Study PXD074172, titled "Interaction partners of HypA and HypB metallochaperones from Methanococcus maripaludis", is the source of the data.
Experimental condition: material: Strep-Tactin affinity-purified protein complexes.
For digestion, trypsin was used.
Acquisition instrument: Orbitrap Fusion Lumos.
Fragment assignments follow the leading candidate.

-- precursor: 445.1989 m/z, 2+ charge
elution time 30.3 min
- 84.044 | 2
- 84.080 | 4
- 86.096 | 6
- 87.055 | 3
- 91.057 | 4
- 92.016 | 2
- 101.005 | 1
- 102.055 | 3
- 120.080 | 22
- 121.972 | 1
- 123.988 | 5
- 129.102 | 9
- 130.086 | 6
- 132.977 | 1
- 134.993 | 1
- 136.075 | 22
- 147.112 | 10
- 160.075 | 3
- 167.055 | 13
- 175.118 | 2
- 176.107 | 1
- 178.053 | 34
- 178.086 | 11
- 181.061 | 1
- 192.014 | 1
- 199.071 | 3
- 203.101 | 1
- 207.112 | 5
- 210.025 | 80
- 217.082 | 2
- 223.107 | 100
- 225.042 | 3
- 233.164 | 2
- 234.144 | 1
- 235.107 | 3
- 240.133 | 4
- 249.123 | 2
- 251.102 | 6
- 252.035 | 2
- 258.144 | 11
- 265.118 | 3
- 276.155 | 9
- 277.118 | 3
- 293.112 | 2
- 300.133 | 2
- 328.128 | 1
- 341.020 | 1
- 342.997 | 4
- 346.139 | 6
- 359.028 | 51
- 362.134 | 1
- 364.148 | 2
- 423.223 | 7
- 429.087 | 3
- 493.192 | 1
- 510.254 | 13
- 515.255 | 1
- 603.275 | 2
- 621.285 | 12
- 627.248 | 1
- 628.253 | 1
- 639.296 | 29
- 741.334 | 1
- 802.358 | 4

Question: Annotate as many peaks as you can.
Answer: 147.112 = y1 | 276.155 = y2 | 423.223 = y3 | 510.254 = y4 | 639.296 = y5 | 802.358 = y6 | 251.102 = b2 | 129.102 = y1-H2O | 130.086 = y1-NH3 | 258.144 = y2-H2O | 621.285 = y5-H2O | 362.134 = b3-H2O | 223.107 = a2 | 199.071 = ES-H2O internal | 207.112 = SF-CO internal | 217.082 = ES internal | 235.107 = SF internal | 249.123 = FE-CO internal | 265.118 = YE-CO internal | 277.118 = FE internal | 293.112 = YE internal | 346.139 = ESF-H2O internal | 364.148 = ESF internal | 493.192 = ESFE internal | 84.044 = E-H2O immonium | 84.080 = K-NH3 immonium | 102.055 = E immonium | 120.080 = F immonium | 136.075 = Y immonium

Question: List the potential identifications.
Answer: SYESFEK [confident]

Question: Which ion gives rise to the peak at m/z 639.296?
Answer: m/z 639.296 corresponds to y5, i.e. the last 5 residues (ESFEK), charge 1+.

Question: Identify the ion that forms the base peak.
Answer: Peak at m/z 223.107, assigned a2: the first 2 residues (SY), charge 1+, minus CO.

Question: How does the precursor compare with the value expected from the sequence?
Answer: The calculated m/z is 445.2005, so the error is -3.7 ppm.

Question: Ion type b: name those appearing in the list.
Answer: b2.